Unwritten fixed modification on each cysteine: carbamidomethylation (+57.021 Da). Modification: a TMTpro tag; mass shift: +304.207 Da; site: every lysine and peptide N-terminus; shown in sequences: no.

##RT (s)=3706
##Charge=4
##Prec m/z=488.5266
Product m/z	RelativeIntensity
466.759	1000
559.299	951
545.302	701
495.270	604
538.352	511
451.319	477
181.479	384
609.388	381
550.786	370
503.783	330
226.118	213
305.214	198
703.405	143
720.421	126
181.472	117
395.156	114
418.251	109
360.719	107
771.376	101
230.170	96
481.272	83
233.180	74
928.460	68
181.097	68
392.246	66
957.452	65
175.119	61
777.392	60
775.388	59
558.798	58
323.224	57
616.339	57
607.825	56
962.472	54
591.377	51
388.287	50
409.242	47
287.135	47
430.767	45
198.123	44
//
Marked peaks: 451.319 = y1 | 538.352 = y2 | 609.388 = y3 | 616.339 = y9²⁺ | 392.246 = b1 | 360.719 = b4²⁺ | 409.242 = b5²⁺ | 466.759 = b6²⁺ | 495.270 = b7²⁺ | 559.299 = b8²⁺ | 607.825 = b9²⁺ | 591.377 = y3-H2O | 558.798 = y8-H2O²⁺ | 703.405 = b4-NH3 | 550.786 = b8-NH3²⁺ | 198.123 = int(QP-CO) | 226.118 = int(QP) | 287.135 = int(QAS) | 305.214 = intact tag
What it could be:
- STARPN(+0.98)GQPQASK | almost certain
Theoretical neutral mass: 1950.0780 Da | Mass error: -0.4 ppm | Explained intensity: 66% | Cleavages seen: 10 of 12 | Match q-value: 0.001 | Measured neutral mass: 1950.077 Da

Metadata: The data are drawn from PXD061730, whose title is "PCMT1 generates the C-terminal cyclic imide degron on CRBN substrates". The study's record names Homo sapiens and Mus musculus. Sample details: run type: fraction series; material: hippocampus; tmt channels: wild type and Crbn knockout mice (4 each); fraction: 4. Cleaved with trypsin. MS/MS on Orbitrap Eclipse, fragmentation by HCD.